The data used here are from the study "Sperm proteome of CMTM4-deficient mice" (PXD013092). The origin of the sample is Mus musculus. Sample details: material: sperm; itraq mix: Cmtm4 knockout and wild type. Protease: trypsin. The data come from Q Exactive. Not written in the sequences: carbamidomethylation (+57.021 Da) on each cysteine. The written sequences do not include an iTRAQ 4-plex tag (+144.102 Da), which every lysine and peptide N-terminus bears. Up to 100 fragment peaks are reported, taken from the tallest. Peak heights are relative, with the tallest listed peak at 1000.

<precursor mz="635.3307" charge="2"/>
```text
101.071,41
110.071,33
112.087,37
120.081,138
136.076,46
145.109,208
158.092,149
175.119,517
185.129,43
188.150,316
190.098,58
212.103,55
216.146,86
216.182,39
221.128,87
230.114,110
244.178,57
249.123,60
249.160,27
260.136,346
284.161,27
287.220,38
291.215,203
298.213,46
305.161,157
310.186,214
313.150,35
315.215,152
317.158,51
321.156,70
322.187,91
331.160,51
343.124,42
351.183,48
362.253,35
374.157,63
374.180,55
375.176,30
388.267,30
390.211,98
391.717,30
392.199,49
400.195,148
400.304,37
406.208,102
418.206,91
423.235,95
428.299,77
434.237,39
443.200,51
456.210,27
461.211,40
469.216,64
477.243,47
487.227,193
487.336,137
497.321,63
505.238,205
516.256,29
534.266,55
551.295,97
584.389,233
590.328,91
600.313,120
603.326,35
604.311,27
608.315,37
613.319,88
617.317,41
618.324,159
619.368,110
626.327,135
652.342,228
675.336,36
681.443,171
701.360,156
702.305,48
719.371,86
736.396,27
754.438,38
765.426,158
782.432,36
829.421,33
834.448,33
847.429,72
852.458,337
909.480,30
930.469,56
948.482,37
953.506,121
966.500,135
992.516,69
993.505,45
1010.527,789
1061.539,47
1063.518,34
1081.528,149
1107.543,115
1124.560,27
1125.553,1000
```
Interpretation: DGTSLTQTFR
ID confidence: secure, 99%
PTMs: only the fixed ones
Molecular formula: C51[13C]3H88N15[15N]O19
Calculated mass: 1268.6483 Da
Error: -1.1 ppm
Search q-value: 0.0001
Species: Mus musculus
Order not fixed by the main ion series: none
Marked peaks:
101.071 immonium Q
112.087 immonium R-NH3
120.081 immonium F
145.109 cleaved tag
158.092 y1-NH3
175.119 y1
212.103 internal TQ-H2O
221.128 internal TF-CO
230.114 internal TQ
249.123 internal TF
260.136 b1
305.161 y2-NH3
313.150 internal TQT-H2O
317.158 b2
322.187 y2
331.160 internal TQT
390.211 a3
400.195 b3-H2O
406.208 y3-NH3
418.206 b3
423.235 y3
477.243 a4
487.227 b4-H2O
505.238 b4
534.266 y4-NH3
551.295 y4
590.328 a5
600.313 b5-H2O
618.324 b5
626.327 precursor-H2O(2+)
652.342 y5
701.360 b6-H2O
719.371 b6
765.426 y6
829.421 b7-H2O
834.448 y7-H2O
847.429 b7
852.458 y7
930.469 b8-H2O
948.482 b8
953.506 y8
992.516 y9-H2O
993.505 y9-NH3
1010.527 y9